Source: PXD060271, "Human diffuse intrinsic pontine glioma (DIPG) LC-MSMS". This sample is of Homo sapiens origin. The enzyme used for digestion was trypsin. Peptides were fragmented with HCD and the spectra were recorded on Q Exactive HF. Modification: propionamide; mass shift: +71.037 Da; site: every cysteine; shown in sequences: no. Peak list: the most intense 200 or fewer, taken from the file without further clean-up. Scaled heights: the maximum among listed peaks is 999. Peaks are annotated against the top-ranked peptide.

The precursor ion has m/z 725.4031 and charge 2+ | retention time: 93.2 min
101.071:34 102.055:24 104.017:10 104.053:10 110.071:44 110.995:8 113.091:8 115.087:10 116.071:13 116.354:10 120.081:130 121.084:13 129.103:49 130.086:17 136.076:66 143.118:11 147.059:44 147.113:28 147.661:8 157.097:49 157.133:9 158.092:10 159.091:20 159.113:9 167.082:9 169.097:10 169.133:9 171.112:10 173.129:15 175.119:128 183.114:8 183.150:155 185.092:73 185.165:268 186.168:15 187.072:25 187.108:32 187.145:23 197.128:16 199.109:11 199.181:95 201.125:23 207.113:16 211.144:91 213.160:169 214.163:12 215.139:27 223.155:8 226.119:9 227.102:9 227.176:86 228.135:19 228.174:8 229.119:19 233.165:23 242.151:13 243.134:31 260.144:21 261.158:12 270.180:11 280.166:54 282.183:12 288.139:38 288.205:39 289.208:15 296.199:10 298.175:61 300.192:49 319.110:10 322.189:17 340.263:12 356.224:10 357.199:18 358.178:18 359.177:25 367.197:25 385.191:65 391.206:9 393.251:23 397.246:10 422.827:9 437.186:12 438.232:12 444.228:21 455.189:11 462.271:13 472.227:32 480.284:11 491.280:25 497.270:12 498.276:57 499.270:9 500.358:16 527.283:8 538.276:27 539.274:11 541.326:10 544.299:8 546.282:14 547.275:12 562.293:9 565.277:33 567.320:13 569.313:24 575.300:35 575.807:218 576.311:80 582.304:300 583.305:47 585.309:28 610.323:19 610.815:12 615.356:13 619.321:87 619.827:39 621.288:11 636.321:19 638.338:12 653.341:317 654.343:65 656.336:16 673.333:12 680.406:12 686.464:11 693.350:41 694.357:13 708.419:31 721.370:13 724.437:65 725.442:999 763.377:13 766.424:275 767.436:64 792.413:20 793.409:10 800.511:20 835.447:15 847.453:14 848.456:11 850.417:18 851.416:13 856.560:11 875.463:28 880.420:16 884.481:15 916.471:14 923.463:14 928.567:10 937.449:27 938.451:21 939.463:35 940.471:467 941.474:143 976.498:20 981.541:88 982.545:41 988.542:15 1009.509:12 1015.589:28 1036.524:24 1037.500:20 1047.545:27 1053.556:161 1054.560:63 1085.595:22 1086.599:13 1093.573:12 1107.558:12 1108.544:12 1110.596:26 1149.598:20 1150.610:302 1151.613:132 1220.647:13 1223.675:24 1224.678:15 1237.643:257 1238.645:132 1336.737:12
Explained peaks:
F immonium	120.081
F immonium iso1	121.084
Y immonium	136.076
int SP-CO	157.097
y1-NH3	158.092
int VS-CO	159.113
int SP-H2O	167.082
int AP	169.097
y1	175.119
int PL-CO	183.150
int SP	185.092
a2	185.165
a2 iso1	186.168
int VS	187.108
int PL	211.144
b2	213.160
b2 iso1	214.163
int LC-CO	260.144
int SPL-H2O	280.166
b3-H2O	282.183
int LC	288.139
int SPL	298.175
b3	300.192
y2	322.189
int CLA	359.177
int PLC	385.191
b4	397.246
int PLCL	498.276
y8²⁺	527.283
y4-NH3	565.277
int PLCLA	569.313
y9²⁺	575.807
y9²⁺ iso1	576.311
y4	582.304
y4 iso1	583.305
y10-H2O²⁺	610.323
y10-NH3²⁺	610.815
y10²⁺	619.321
y10²⁺ iso1	619.827
y5	653.341
y5 iso1	654.343
y6	766.424
y7	940.471
y7 iso1	941.474
y8-NH3	1036.524
y8	1053.556
y8 iso1	1054.560
b10-H2O	1110.596
y9	1150.610
y9 iso1	1151.613
y10	1237.643
y10 iso1	1238.645
Top hit: LVSPLCLAPYFR
Confidence: very strong, 99%
Modifications: only the fixed ones | Theoretical neutral mass: 1448.7850 Da | Share of listed intensity explained: 58% | Backbone bonds with an ion: 9 of 11 | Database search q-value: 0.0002 | Species: Homo sapiens | Neutral mass: 1448.792 Da